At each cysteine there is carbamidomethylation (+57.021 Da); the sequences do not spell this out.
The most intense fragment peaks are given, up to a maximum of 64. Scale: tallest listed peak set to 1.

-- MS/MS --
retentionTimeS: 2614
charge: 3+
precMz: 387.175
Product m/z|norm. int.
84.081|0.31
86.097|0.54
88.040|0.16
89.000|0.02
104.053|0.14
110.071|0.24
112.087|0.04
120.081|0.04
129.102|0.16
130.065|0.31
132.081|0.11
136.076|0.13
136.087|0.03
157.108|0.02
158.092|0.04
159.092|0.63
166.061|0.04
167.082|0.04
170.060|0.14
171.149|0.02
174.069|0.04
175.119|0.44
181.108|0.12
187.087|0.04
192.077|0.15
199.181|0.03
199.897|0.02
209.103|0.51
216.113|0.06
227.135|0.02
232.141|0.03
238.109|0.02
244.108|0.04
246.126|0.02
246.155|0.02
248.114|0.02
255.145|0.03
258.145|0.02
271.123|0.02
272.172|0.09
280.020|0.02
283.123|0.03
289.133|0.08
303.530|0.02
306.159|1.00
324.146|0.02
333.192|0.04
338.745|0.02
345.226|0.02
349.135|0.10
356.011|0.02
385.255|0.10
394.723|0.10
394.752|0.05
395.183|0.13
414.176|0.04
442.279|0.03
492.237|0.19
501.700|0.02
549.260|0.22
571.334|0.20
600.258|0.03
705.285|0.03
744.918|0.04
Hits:
  AHWTDGWMR | 99%
PTMs: none | Formula: C52H70N16O13S | Theoretical neutral mass: 1158.5029 Da | Matched intensity: 55% | Cleavages seen: 6 of 8 | Protein's organism: Schistosoma mansoni | Residues the ladder does not order: A1-H2, T4-D5
Annotation:
88.040	D immonium
104.053	M immonium
110.071	H immonium
112.087	R-NH3 immonium
157.108	y1-H2O
158.092	y1-NH3
159.092	W immonium
175.119	y1
181.108	a2
209.103	b2
216.113	int GW-CO
238.109	y3-NH3++
244.108	int GW
289.133	y2-NH3
306.159	y2
324.146	int HW
395.183	b3
492.237	y3
549.260	y4

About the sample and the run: Sample species: Schistosoma mansoni. Recorded for this sample: material: esophageal fragment; time: adult, 45 days after mouse infection. The enzyme used for digestion was trypsin.